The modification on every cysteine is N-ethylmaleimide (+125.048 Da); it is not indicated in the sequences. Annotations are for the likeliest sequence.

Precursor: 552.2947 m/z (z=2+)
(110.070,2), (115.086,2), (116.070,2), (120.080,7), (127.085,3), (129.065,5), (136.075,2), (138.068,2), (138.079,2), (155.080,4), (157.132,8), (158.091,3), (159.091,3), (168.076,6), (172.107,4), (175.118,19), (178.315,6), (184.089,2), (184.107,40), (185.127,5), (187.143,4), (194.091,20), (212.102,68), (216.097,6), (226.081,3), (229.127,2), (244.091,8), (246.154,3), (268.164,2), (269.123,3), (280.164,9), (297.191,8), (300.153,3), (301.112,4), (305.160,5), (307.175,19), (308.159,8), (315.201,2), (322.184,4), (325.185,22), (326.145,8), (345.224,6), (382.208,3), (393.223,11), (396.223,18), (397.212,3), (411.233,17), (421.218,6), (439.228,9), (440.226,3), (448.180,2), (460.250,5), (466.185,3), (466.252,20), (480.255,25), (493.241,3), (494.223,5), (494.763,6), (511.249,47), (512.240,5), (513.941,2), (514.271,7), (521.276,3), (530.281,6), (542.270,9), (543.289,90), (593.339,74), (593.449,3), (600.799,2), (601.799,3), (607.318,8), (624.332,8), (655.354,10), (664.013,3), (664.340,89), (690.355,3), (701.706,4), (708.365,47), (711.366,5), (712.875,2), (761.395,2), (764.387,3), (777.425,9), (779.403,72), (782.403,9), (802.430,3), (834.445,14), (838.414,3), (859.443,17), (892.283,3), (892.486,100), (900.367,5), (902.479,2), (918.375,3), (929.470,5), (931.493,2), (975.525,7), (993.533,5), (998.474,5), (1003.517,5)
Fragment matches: y8 892.486 | precursor-H2O^2+ 543.289 | y5 593.339 | y7 779.403 | b2 212.102 | y6 708.365 | b5 511.249 | a2 184.107 | y4 480.255 | b3 325.185 | b2-H2O 194.091 | b3-H2O 307.175 | y1 175.118 | b4 396.223 | y3 393.223 | b8 782.403 | internal-LA-CO 157.132 | b6 624.332 | a3 297.191 | b3-NH3 308.159 | imm(F) 120.080 | y9 975.525 | b9 929.470 | y2-NH3 305.160 | b5-NH3 494.223 | internal-LA 185.127 | b7 711.366 | y2 322.184 | y1-NH3 158.091 | b5-H2O 493.241 | y6-H2O 690.355 | b8-H2O 764.387 | internal-LAD 300.153 | y7-H2O 761.395 | internal-T(-18.01)LA 268.164
What it could be:
1. QT(-18.01)LADLSAFR: 90%
Molecular formula: C49H78N14O15 | Theoretical neutral mass: 1102.5771 Da | Error: -2.0 ppm | Intensity explained: 65% | Bonds covered: 9 of 9 | Precursor neutral mass: 1102.575 Da | Order taken from the database: none

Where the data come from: Organisms in this study: Yarrowia lipolytica and Rhodotorula toruloides. Sample conditions: strain: IFO0880; material: cells; method: label-free data-dependent acquisition, Orbitrap Fusion Lumos. The protein sample was treated with trypsin for digestion. Peptide fragmentation: HCD.